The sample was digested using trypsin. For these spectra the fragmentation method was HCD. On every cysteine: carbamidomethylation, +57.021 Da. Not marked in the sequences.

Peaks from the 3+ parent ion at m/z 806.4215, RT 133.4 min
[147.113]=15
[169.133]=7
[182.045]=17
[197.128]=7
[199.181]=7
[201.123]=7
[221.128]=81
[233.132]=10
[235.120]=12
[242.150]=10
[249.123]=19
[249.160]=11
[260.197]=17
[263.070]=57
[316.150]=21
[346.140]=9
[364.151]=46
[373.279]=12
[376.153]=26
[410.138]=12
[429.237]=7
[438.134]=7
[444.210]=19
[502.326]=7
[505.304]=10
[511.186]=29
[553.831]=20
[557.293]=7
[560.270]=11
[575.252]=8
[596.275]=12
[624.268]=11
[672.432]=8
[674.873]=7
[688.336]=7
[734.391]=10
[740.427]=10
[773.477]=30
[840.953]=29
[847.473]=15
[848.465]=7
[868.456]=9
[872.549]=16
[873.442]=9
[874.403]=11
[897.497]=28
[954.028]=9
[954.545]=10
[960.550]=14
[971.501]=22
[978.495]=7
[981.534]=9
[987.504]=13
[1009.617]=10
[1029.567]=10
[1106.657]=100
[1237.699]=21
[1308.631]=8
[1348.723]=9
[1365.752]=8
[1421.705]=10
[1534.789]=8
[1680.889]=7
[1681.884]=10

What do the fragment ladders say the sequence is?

In neutral form, the 3+ precursor at m/z 806.4215 has a mass of 2416.243 Da.

From the C-terminus, the y series, with water plus one proton (19.018) as its origin:
y1 147.113: +128.095 = K
y2 260.197: +113.084 = L/I
y3 373.279: +113.082 = L/I
y4 502.326: +129.047 = E
y6 672.432: +170.106 = a gap that fits A + V, or G + L/I (order open)
y7 773.477: +101.045 = T
y8 872.549: +99.072 = V
y9 1009.617: +137.068 = H
y10 1106.657: +97.040 = P
y11 1237.699: +131.042 = M
y12 1365.752: +128.053 = Q
y(n) 1680.889: +315.137 = a gap that fits E + W (order open)
Intact peptide (MH+) less the final y ion: 736.36 = a gap that this step does not resolve

Series: b; read from: N-terminus; start: a proton (1.007):
b2 249.123: +248.116 = a gap that fits F + T (order open)
b3 364.151: +115.028 = D
b4 511.186: +147.035 = M(+15.99)
b5 624.268: +113.082 = L/I

Given the precursor mass, the b ion at 624.268 and the y ion at 1680.889 break bonds that are 113.10 apart: L/I

Reading, N- to C-terminus: {248.116}DM[Oxidation]LL{315.137}QMPHVT{170.106}ELLK (unresolved stretches are given as masses). I and L are not distinguished.

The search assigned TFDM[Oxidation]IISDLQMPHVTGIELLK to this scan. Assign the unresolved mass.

Gap 248.116 -> TF (248.116)
Gap 315.137 -> SDL (315.143)
Gap 170.106 -> GI (170.106)
Total: 2416.238 Da calculated, 2416.243 Da from the precursor.

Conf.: high, 99%
Peak labels: 147.113 [y1] | 201.123 [int. IS] | 221.128 [a2] | 235.120 [int. PH] | 242.150 [int. LQ] | 249.123 [b2] | 260.197 [y2] | 263.070 [int. DM[Oxidation]] | 316.150 [int. ISD] | 346.140 [b3-H2O] | 364.151 [b3] | 373.279 [y3] | 376.153 [int. DM[Oxidation]I] | 410.138 [int. FDM[Oxidation]] | 429.237 [int. IISD] | 444.210 [int. SDLQ] | 502.326 [y4] | 505.304 [y9^2+] | 511.186 [b4] | 553.831 [y10^2+] | 560.270 [b5-CH4SO] | 596.275 [a5] | 624.268 [b5] | 672.432 [y6] | 674.873 [y12-NH3^2+] | 773.477 [y7] | 840.953 [y15^2+] | 872.549 [y8] | 897.497 [y16^2+] | 954.028 [y17^2+] | 1009.617 [y9] | 1106.657 [y10] | 1237.699 [y11] | 1348.723 [y12-NH3] | 1365.752 [y12] | 1680.889 [y15] | 1681.884 [y15 isotope]